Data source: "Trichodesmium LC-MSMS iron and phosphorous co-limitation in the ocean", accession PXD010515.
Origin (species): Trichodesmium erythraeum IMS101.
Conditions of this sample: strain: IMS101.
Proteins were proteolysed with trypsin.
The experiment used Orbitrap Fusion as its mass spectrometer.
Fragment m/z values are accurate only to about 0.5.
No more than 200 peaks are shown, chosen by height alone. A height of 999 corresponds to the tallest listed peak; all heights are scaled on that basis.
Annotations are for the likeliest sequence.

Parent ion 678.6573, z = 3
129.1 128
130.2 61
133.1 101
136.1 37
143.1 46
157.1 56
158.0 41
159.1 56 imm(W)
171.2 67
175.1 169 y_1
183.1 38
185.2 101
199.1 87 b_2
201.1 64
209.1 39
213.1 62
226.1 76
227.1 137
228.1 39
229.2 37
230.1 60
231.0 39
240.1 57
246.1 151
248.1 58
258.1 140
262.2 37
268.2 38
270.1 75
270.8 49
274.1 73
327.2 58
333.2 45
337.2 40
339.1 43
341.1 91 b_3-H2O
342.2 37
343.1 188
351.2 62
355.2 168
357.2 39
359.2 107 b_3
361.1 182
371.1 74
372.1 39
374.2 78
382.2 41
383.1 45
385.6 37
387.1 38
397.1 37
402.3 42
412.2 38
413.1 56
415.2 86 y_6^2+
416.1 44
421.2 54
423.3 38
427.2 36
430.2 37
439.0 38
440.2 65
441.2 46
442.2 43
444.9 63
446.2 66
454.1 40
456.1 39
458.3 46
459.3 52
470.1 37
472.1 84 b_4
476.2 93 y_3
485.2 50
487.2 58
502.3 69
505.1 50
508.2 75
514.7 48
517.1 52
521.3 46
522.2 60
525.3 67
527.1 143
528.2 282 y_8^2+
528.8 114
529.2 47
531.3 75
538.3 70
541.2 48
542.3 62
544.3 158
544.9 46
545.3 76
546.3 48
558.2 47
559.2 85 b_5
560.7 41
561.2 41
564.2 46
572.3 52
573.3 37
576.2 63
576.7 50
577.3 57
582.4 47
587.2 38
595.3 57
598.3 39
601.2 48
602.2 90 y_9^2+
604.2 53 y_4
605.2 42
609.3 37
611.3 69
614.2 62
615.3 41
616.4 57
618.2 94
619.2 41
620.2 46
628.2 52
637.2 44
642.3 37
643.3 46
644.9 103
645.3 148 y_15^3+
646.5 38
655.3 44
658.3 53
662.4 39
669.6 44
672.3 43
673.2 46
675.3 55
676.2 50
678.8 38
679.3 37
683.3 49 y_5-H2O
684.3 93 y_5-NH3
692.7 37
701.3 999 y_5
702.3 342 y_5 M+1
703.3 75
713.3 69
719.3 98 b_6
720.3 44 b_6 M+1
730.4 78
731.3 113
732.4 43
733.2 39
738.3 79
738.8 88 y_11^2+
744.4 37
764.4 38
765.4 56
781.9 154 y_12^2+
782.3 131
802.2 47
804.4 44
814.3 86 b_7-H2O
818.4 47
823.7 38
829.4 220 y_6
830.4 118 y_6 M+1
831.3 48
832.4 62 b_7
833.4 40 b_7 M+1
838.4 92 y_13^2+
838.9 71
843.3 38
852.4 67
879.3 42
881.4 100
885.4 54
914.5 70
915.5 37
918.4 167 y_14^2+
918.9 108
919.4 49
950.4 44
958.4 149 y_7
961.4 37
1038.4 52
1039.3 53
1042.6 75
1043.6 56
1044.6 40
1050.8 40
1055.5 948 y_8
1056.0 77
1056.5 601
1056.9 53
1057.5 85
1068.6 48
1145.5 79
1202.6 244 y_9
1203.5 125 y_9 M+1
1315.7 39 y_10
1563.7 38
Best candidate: TPC[Carbamidomethyl]LSC[Carbamidomethyl]LFPEKPQWDR
Assignment confidence: confident
PTMs: carbamidomethylation on C3 and carbamidomethylation on C6 | Formula: C90H136N24O26S2 | Calculated mass: 2032.9499 Da | Precursor error: +0.1 ppm | Intensity explained: 35% | Cleavages seen: 14 of 15 | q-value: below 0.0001 | Taxon: Trichodesmium erythraeum | Observed mass: 2032.950 Da | Stretches of unproven order: W14-D15